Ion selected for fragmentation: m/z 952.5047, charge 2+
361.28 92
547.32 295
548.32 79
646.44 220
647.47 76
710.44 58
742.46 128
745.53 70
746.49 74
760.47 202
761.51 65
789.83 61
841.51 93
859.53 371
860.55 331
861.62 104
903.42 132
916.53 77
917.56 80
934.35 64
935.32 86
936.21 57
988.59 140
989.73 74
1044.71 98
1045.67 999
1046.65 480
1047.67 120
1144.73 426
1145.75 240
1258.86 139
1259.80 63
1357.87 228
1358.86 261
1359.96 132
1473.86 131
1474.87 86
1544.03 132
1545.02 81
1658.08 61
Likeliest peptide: GFLIDDVVGQDVVGELTK
P(correct): 99%
Modifications: none | Molecular formula: C85H138N20O29 | Theoretical neutral mass: 1902.9939 Da
Assignments: 361.28 (y3), 547.32 (y5), 646.44 (y6), 745.53 (y7), 988.59 (y9), 1045.67 (y10), 1144.73 (y11), 1358.86 (y13), 1473.86 (y14), 760.47 (b7), 859.53 (b8), 916.53 (b9), 1044.71 (b10), 1258.86 (b12), 1357.87 (b13), 1544.03 (b15), 742.46 (b7-H2O), 841.51 (b8-H2O), 548.32 (y5 isotope), 647.47 (y6 isotope), 761.51 (b7 isotope), 989.73 (y9 isotope), 1046.65 (y10 isotope), 1145.75 (y11 isotope), 1259.80 (b12 isotope), 1359.96 (y13 isotope), 1474.87 (y14 isotope), 1545.02 (b15 isotope)

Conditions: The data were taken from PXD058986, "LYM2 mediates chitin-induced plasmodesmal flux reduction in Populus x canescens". This one is from Populus tremula x Populus alba. Proteins were cut into peptides with trypsin. Note that the instrument was LTQ Orbitrap Velos. Fragment m/z values are accurate only to about 0.5.